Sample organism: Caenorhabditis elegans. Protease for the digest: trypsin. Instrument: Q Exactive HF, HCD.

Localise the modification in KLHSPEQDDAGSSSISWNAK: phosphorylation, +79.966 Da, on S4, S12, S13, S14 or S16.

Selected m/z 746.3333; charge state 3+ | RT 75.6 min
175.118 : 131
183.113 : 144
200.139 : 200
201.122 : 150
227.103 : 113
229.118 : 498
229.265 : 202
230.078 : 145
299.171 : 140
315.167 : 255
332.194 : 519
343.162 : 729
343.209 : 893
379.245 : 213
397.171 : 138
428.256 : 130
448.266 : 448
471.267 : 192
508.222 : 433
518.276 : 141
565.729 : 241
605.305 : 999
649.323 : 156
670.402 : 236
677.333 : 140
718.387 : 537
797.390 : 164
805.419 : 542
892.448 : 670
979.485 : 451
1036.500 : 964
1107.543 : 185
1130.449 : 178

Putting the modification on S4 matches b8^2 at 508.222, y9 at 979.485 and y10 at 1036.500; putting it on S12 does not. With the modification on S4 there is a fit to y8 at 892.448, y9 at 979.485 and y10 at 1036.500; with it on S13 there is not. The evidence from y7 at 805.419, y8 at 892.448 and y10 at 1036.500 fits S4 and not S14. The site of modification is S4; the peptide is KLHS[Phospho]PEQDDAGSSSISWNAK.

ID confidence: 99%
Fragment ions:
m/z 332.194: y3
m/z 518.276: y4
m/z 605.305: y5
m/z 718.387: y6
m/z 805.419: y7
m/z 892.448: y8
m/z 979.485: y9
m/z 1036.500: y10
m/z 1107.543: y11
m/z 379.245: b3
m/z 508.222: b8^2
m/z 1130.449: b9
m/z 565.729: b9^2
m/z 200.139: y2-H2O
m/z 201.122: y2-NH3
m/z 315.167: y3-NH3
m/z 448.266: b4-H3PO4
m/z 227.103: int. PE